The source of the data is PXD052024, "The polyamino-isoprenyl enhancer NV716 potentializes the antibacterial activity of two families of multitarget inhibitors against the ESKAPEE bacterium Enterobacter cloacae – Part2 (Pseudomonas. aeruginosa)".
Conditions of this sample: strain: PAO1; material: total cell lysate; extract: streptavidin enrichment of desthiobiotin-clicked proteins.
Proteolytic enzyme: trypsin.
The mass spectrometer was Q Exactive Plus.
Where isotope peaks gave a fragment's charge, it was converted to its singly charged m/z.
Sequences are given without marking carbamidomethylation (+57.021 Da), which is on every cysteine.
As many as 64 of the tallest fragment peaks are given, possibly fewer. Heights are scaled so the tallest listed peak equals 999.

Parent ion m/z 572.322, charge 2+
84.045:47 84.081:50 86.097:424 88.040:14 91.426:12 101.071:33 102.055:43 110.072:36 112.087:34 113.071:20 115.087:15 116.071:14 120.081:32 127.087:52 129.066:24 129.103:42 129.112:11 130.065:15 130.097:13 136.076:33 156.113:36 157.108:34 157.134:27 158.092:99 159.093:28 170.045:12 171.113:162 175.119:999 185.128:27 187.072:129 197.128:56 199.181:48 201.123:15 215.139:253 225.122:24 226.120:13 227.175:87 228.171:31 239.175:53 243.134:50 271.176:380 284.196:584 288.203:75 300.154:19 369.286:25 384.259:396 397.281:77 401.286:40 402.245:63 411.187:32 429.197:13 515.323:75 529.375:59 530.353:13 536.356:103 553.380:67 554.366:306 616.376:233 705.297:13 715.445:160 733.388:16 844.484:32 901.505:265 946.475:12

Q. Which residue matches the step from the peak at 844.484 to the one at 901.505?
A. Taking the difference yields 57.021, in agreement with glycine (G), residue mass 57.021.

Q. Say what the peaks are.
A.
Imm-E-H2O: 84.045
Imm-L/I: 86.097
int. GA-CO: 101.071
a1: 102.055
Imm-R-NH3: 112.087
int. GA: 129.066
Imm-R: 129.112
y1-H2O: 157.108
y1-NH3: 158.092
y1-NH3 M+1: 159.093
int. IG: 171.113
y1: 175.119
int. GE: 187.072
int. VT: 201.123
a2: 215.139
b2-H2O: 225.122
b2: 243.134
b3: 300.154
y4: 402.245
b4-H2O: 411.187
b4: 429.197
y5: 515.323
y6: 616.376
y7: 715.445
y8: 844.484
y9: 901.505

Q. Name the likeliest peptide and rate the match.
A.
1. EIGEVTLGAVR, almost certain

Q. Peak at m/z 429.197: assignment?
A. m/z 429.197 = b4; the first 4 residues (EIGE), charge 1+.

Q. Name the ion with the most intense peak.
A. mz=175.119; ion=y1; description=the last residue (R), charge 1+

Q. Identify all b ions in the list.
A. b2, b3 and b4.

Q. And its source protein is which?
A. GNAT family N-acetyltransferase (GNQ48_19655, A0A232DJ23), residues 213 to 223; it is shared, with other genes numbering 8.